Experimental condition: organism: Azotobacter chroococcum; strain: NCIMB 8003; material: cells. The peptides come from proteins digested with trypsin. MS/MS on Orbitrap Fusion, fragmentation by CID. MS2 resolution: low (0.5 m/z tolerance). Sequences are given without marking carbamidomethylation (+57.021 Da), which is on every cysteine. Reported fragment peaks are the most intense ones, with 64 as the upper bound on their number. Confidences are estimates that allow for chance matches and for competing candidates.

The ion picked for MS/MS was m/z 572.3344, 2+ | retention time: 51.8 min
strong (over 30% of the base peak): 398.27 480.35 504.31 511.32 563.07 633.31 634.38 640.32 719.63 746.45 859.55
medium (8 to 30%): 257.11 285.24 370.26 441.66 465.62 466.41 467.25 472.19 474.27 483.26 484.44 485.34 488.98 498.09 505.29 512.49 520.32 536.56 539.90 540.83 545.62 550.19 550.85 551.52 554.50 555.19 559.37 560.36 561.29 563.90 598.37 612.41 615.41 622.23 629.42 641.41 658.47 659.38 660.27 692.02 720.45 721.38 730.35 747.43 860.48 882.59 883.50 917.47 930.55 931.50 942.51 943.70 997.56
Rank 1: GGAVLLEPIM(+15.99)K
ID confidence: confident
Calculated monoisotopic mass: 1142.6369 Da
Cleavages seen: 5 of 10
Peak annotations:
504.31: y(4)
633.31: y(5)
746.45: y(6)
859.55: y(7)
285.24: b(4)
398.27: b(5)
511.32: b(6)
640.32: b(7)
997.56: b(10)
257.11: a(4)
563.07: precursor-H2O^2
505.29: y(4) 13C
512.49: b(6) 13C
634.38: y(5) 13C
641.41: b(7) 13C
747.43: y(6) 13C
860.48: y(7) 13C